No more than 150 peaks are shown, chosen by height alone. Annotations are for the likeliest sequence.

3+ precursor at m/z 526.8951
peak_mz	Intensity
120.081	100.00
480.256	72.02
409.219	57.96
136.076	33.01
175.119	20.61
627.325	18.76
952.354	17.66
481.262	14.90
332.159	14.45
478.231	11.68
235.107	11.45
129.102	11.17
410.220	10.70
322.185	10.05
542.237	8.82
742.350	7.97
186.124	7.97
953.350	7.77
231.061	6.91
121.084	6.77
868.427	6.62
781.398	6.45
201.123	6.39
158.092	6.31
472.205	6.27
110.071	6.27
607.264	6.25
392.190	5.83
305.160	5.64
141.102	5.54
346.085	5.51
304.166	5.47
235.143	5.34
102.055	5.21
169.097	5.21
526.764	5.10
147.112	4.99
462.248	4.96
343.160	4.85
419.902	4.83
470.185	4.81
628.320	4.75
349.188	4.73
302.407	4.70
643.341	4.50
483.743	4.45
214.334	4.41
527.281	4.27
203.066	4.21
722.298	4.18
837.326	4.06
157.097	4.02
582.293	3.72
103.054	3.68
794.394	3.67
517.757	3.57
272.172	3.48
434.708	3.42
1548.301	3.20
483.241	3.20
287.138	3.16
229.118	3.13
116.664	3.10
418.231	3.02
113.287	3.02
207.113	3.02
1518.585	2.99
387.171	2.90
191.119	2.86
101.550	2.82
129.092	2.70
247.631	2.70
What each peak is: 175.119 = y1+ +R; 322.185 = y2+ +F; 409.219 = y3+ +S; 480.256 = y4+ +A; 627.325 = y5+ +F; 742.350 = y6+ +D; 722.298 = b5+; 837.326 = b6+ +D; 952.354 = b7+ +D; 158.092 = y1-NH3+; 305.160 = y2-NH3+; 392.190 = y3-NH3+; 462.248 = y4-H2O+; 332.159 = b2-H2O+; 203.066 = internal DD-CO; 207.113 = internal SF-CO; 231.061 = internal DD; 235.107 = internal SF; 102.055 = E immonium; 120.081 = F immonium; 136.076 = Y immonium; 121.084 = F immonium isotope; 410.220 = y3+ isotope; 481.262 = y4+ isotope; 953.350 = b7+ isotope
Candidates, best first:
1. YK[Carboxymethyl]EENDDFASFR (70%)
2. none of these (30%)
Observed mass: 1577.663 Da

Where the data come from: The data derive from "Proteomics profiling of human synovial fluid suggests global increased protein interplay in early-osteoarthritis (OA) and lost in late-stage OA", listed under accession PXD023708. Species: Homo sapiens. Recorded for this sample: material: synovial fluid; clinical group: knee osteoarthritis. Cleaved with trypsin. Spectra were acquired by HCD fragmentation; the instrument was Q Exactive HF-X.